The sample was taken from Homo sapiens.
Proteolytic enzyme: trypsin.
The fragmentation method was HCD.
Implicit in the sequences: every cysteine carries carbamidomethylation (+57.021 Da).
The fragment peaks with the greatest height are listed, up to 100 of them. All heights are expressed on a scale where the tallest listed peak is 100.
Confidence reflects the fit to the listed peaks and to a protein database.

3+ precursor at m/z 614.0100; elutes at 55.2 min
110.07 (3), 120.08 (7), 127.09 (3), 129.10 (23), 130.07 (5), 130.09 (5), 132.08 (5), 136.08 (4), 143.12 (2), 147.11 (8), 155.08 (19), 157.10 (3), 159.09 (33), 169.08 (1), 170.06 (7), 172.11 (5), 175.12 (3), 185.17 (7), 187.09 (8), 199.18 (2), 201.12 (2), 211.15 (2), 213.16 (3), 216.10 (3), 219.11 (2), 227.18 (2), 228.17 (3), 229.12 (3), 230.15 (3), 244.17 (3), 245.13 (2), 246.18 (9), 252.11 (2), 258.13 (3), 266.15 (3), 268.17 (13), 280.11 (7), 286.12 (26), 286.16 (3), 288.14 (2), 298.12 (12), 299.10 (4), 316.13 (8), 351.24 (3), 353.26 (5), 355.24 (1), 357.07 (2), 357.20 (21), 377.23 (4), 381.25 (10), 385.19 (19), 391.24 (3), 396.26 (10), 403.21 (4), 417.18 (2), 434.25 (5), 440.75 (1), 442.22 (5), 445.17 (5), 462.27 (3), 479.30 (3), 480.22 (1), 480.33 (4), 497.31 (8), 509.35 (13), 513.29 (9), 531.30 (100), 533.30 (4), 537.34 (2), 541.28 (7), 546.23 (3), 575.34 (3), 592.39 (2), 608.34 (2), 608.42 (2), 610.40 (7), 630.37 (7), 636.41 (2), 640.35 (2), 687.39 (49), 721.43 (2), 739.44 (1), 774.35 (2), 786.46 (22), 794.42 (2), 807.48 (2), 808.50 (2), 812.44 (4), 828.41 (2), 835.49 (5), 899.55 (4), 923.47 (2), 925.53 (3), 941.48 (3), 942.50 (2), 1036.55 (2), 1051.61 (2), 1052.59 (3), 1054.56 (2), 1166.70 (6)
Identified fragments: y1 +K (147.11), y2 +V (246.18), y3 +M (377.23), y4 +G (434.25), y5 +P (531.30), y5++ (266.15), y6 +V (630.37), y7 +G (687.39), y8 +V (786.46), y9 +L (899.55), y12 +PGL (1166.70), b2 +[+42.0106]-SW (316.13), b3 +E (445.17), b4 +T (546.23), b8 (941.48), b9 +L (1054.56), y1-H2O (129.10), y1-NH3 (130.09), y2-H2O (228.17), y12-NH3++ (575.34), b2-H2O (298.12), b8-H2O (923.47), b9-H2O (1036.55), a2 (288.14), a3 (417.18), precursor-NH3+++ (608.34), int. PG-CO (127.09), int. PG (155.08), int. VG (157.10), int. LV-CO (185.17), int. LL-CO (199.18), int. LV (213.16), int. LL (227.18), int. TK (230.15), int. PGL (268.17), int. PGM (286.12), int. PGLL (381.25), int. VPGM (385.19), int. KPGL (396.26), int. PGLLVG (537.34), imm W (159.09)
Best match: [+42.0106]-SWETKPGLLVGVPGMVK
Conf.: 99%
Not ruled out: none found
Modifications: acetylation on the N-terminus
Molecular formula: C85H138N20O23S
Calculated mass: 1838.9964 Da
Mass error: +6.4 ppm
Explained intensity: 66%
Protein match: Glutathione hydrolase 7 (GGT7, Q9UJ14)
Location: 221-237
Taxon: Homo sapiens
Precursor neutral mass: 1839.008 Da
Order not shown by the fragments: S1-W2, P6-L8